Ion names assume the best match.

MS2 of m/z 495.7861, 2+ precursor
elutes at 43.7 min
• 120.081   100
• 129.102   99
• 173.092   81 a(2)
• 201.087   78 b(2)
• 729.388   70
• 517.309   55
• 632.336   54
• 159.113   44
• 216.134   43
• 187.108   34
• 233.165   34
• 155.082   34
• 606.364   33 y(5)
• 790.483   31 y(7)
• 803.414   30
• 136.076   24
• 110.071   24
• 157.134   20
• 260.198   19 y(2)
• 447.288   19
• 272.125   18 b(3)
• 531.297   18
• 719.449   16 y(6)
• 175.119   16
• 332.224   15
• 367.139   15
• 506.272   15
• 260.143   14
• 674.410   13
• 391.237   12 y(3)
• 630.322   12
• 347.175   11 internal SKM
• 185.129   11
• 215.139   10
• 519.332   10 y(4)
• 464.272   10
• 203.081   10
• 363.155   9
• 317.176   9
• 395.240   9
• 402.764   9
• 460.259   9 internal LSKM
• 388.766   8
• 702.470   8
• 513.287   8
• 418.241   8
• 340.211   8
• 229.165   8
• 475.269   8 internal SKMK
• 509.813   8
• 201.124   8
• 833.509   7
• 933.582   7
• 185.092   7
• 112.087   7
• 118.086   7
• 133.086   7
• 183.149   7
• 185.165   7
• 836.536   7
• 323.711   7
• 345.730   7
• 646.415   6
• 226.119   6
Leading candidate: AEALSKMKL 0.99
Modified residues: none; Formula: C43H79N11O13S; Error: -0.3 ppm; Explained intensity: 24%; Backbone bonds with an ion: 6 of 8; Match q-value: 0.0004; Protein match: DNA replication licensing factor MCM5 (MCM5, P33992); Position in protein: 620-628; Stretches of unproven order: A1-E2, K8-L9

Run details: The material is from Homo sapiens. Experimental condition: material: lung tumor tissue; clinical group: non-small cell lung carcinoma; extract: MHC class I immunoprecipitation (W6/32), eluted peptides. Digestion: none; peptides measured without protease treatment. Instrument for these spectra: orbitrap.